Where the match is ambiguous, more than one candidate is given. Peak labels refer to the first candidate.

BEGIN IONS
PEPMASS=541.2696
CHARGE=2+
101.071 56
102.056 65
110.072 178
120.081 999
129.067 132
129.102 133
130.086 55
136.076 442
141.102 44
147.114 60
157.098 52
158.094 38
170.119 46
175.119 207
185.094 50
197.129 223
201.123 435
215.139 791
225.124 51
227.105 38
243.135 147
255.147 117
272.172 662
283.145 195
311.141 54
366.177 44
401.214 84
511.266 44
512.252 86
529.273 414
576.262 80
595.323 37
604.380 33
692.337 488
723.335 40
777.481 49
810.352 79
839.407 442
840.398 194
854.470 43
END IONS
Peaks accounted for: Imm-Q 101.071, a1 102.056, Imm-F 120.081, Imm-Y 136.076, y1-NH3 158.094, y1 175.119, a2 215.139, b2-H2O 225.124, b2 243.135, y2-NH3 255.147, y2 272.172, int. FY-CO 283.145, int. FY 311.141, y3 401.214, y4-H2O 511.266, y4-NH3 512.252, y4 529.273, y5 692.337, y6 839.407
Peptide matches:
1. EIFYQEPR (prob. 0.99)
Elemental formula: C50H72N12O15
Intensity explained: 72%
Cleavages seen: 6 of 7
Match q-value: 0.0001
Measured neutral mass: 1080.525 Da

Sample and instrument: The sample originates from Rattus norvegicus. The sample: material: primary hippocampal neurons, immunoprecipitate; time: 10 days in vitro. Digestion: trypsin. The spectra were recorded on Q Exactive HF-X. These are deconvoluted peaks, so an ion of higher charge, the precursor included, can appear at its 1+ m/z.